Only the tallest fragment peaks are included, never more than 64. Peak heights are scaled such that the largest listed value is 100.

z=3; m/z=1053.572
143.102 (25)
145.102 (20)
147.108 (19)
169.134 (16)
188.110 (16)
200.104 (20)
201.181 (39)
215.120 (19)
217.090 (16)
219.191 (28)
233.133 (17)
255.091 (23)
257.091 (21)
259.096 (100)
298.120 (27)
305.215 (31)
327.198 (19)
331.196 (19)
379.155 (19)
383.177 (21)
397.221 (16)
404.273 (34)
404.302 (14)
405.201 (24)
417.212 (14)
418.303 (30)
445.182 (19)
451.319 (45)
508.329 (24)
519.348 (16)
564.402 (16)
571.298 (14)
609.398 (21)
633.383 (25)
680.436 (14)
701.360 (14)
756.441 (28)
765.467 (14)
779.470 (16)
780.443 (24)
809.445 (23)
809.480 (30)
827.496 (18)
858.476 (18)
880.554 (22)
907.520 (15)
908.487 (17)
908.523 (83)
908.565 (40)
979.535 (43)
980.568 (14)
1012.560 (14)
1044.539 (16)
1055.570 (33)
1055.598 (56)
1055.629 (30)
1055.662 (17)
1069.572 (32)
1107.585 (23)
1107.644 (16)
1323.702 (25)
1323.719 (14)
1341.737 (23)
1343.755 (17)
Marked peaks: 451.319 y1, 609.398 y3, 756.441 y4, 827.496 y5, 1012.560 y7, 404.273 b1, 680.436 b3, 809.480 b4, 908.523 b5, 1055.598 b6
Sequence: (+304.21)-VLYEVFPMSFLMEQAGGQAFTGK(+304.21)
Match probability: 0.90
Modified residues: an iTRAQ 8-plex tag on the N-terminus and an iTRAQ 8-plex tag on K23
Molecular formula: C132[13C]14H224N32[15N]2O39S2
Calculated mass: 3157.6442 Da
Explained intensity: 22%
Bonds covered: 10 of 22
Protein: Fructose-1,6-bisphosphatase, cytosolic (Ahy_A05g021850, A0A444YX51)
Location: 280-302
Protein's organism: Arachis hypogaea

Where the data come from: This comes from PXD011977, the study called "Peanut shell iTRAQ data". Species of origin: Arachis hypogaea. Conditions of this sample: run type: fraction series; material: shell; extract: high-pH reversed-phase peptide fraction; itraq channels: mixed treatment conditions. Proteolysis: trypsin. Spectra were acquired on TripleTOF 5600.